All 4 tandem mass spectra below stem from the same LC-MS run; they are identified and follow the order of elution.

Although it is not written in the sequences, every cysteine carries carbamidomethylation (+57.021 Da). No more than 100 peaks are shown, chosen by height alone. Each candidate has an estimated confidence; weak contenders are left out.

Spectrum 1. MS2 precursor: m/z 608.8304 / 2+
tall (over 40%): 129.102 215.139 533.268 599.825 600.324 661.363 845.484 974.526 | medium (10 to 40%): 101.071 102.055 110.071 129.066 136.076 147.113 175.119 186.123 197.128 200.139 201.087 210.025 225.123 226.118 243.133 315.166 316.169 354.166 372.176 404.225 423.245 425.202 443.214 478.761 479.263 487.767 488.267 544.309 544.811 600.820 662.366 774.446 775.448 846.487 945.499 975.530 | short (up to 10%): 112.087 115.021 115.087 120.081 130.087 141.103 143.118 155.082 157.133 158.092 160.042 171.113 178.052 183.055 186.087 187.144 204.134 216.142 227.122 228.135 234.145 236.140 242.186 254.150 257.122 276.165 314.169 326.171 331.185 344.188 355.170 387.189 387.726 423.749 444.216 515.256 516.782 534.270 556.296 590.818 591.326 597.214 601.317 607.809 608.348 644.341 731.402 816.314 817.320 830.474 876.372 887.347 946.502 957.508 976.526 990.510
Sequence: EIEALKEQTR
Estimated probability: 99%
Molecular formula: C51H89N15O19 | Intensity explained: 69%
Identified fragments: 101.071 is immonium Q; 102.055 is a(1); 112.087 is immonium R-NH3; 158.092 is y(1)-NH3; 175.119 is y(1); 201.087 is internal EA; 215.139 is a(2); 216.142 is a(2) isotope; 225.123 is b(2)-H2O; 242.186 is internal LK; 243.133 is b(2); 276.165 is y(2); 314.169 is internal IEA; 331.185 is y(5)(2+); 354.166 is b(3)-H2O; 355.170 is b(3)-H2O isotope; 372.176 is b(3); 387.726 is y(6)(2+); 404.225 is y(3); 423.245 is y(7)(2+); 423.749 is y(7)(2+) isotope; 425.202 is b(4)-H2O; 443.214 is b(4); 444.216 is b(4) isotope; 478.761 is y(8)-H2O(2+); 479.263 is y(8)-H2O(2+) isotope; 487.767 is y(8)(2+); 488.267 is y(8)(2+) isotope; 515.256 is y(4)-H2O; 533.268 is y(4); 534.270 is y(4) isotope; 544.309 is y(9)(2+); 544.811 is y(9)(2+) isotope; 556.296 is b(5); 599.825 is precursor-H2O(2+); 600.324 is precursor-H2O(2+) isotope; 644.341 is y(5)-NH3; 661.363 is y(5); 662.366 is y(5) isotope; 774.446 is y(6); 775.448 is y(6) isotope; 845.484 is y(7); 846.487 is y(7) isotope; 957.508 is y(8)-NH3; 974.526 is y(8); 975.530 is y(8) isotope; 976.526 is y(8) 2nd isotope

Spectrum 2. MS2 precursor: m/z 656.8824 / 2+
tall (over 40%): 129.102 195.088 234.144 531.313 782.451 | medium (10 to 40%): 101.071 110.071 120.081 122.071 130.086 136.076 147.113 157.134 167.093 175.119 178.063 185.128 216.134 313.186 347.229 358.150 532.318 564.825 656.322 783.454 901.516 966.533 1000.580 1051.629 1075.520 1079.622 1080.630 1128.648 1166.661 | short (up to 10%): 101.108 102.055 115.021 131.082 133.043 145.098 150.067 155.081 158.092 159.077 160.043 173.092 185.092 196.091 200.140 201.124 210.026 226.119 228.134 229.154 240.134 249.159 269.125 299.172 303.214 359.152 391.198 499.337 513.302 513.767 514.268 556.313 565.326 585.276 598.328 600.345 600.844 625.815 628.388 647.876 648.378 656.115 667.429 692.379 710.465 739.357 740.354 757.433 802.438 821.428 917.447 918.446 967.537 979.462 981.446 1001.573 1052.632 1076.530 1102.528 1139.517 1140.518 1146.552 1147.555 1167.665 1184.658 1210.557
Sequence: LAQVVRDPSLSK
Estimated probability: 99%
Molecular formula: C57H101N17O18 | Intensity explained: 56%
Identified fragments: 101.071 is immonium Q; 101.108 is immonium K; 129.102 is y(1)-H2O; 130.086 is y(1)-NH3; 147.113 is y(1); 157.134 is a(2); 185.092 is internal PS; 185.128 is b(2); 200.140 is internal QV-CO; 201.124 is internal SL; 216.134 is y(2)-H2O; 228.134 is internal QV; 234.144 is y(2); 299.172 is internal AQV; 313.186 is b(3); 347.229 is y(3); 513.302 is y(5)-H2O; 531.313 is y(5); 532.318 is y(5) isotope; 556.313 is y(10)-NH3(2+); 564.825 is y(10)(2+); 565.326 is y(10)(2+) isotope; 600.345 is y(11)(2+); 600.844 is y(11)(2+) isotope; 647.876 is precursor-H2O(2+); 648.378 is precursor-H2O(2+) isotope; 667.429 is b(6); 782.451 is b(7); 783.454 is b(7) isotope; 802.438 is y(7); 901.516 is y(8); 966.533 is b(9); 967.537 is b(9) isotope; 1000.580 is y(9); 1051.629 is a(10); 1052.632 is a(10) isotope; 1079.622 is b(10); 1080.630 is b(10) isotope; 1128.648 is y(10); 1166.661 is b(11); 1167.665 is b(11) isotope

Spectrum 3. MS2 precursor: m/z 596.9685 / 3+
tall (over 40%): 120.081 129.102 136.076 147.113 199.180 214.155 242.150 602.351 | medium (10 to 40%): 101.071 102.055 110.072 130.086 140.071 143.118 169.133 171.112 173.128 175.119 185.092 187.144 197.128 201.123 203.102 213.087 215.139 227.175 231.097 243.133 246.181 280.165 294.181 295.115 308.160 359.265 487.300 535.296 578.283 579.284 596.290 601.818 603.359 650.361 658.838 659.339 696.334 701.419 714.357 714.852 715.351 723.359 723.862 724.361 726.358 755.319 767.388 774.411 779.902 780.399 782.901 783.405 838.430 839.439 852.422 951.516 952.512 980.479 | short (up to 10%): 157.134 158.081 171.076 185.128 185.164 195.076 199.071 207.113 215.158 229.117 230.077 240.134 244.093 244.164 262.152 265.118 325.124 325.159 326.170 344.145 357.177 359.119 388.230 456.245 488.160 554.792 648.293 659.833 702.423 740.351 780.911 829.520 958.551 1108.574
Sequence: ETLENDEEKVGADIVK
Estimated probability: 99%
Molecular formula: C75H125N19O31 | Intensity explained: 37%
Identified fragments: 102.055 is a(1); 129.102 is y(1)-H2O; 130.086 is y(1)-NH3; 147.113 is y(1); 203.102 is a(2); 213.087 is b(2)-H2O; 231.097 is b(2); 244.093 is internal GAD; 246.181 is y(2); 326.170 is b(3)-H2O; 357.177 is internal LEN; 359.119 is internal END; 359.265 is y(3); 488.160 is internal ENDE; 535.296 is y(10)-H2O(2+); 601.818 is y(11)(2+); 602.351 is y(6); 603.359 is y(6) isotope; 658.838 is y(12)(2+); 659.339 is y(12)(2+) isotope; 701.419 is y(7); 702.423 is y(7) isotope; 714.357 is y(13)-H2O(2+); 714.852 is y(13)-NH3(2+); 715.351 is y(13)-NH3(2+) isotope; 723.359 is y(13)(2+); 723.862 is y(13)(2+) isotope; 724.361 is y(13)(2+) 2nd isotope; 779.902 is y(14)(2+); 780.399 is y(14)(2+) isotope; 829.520 is y(8); 958.551 is y(9)

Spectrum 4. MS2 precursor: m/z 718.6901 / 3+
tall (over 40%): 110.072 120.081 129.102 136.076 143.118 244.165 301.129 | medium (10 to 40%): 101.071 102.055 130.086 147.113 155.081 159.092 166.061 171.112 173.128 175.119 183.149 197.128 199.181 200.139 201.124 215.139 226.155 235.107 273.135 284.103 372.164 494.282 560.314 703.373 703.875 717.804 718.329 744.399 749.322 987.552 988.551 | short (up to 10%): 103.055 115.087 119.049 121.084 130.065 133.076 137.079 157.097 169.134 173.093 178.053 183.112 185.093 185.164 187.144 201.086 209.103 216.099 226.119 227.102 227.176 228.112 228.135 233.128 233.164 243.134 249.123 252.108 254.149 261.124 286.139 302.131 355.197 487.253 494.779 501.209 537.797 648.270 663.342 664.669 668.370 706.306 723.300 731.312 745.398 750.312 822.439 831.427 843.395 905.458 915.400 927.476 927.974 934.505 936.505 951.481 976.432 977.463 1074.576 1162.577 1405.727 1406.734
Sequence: YHAEFTPSFSPEKFELPK
Estimated probability: 99%
Molecular formula: C103H144N22O29 | Intensity explained: 52%
Identified fragments: 102.055 is immonium E; 110.072 is immonium H; 120.081 is immonium F; 121.084 is immonium F isotope; 129.102 is y(1)-H2O; 130.086 is y(1)-NH3; 136.076 is immonium Y; 137.079 is immonium Y isotope; 147.113 is y(1); 226.155 is y(2)-H2O; 244.165 is y(2); 273.135 is a(2); 286.139 is internal TPS; 301.129 is b(2); 302.131 is b(2) isotope; 355.197 is internal PEK; 372.164 is b(3); 487.253 is internal FELP; 494.282 is y(8)(2+); 494.779 is y(8)(2+) isotope; 501.209 is b(4); 537.797 is y(9)(2+); 648.270 is b(5); 703.373 is y(12)(2+); 703.875 is y(12)(2+) isotope; 731.312 is b(6)-H2O; 749.322 is b(6); 915.400 is b(8)-H2O; 927.476 is y(16)(2+); 927.974 is y(16)(2+) isotope; 987.552 is y(8); 988.551 is y(8) isotope; 1074.576 is y(9); 1405.727 is y(12); 1406.734 is y(12) isotope

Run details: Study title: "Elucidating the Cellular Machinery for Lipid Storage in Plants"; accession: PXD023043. Source species: Nicotiana benthamiana. Leaf lysate GFP-Trap affinity capture, SDS elution, stacking-gel concentration, reduction/alkylation, in-gel trypsin digestion; nanoLC (EASY-nLC 1000, PepMap C18) MS/MS on Q Exactive. Recorded for this sample: material: leaf GFP affinity capture eluate; extract: GFP-Trap pull-down, in-gel trypsin digest. Digestion enzyme: trypsin. MS instrument: Q Exactive.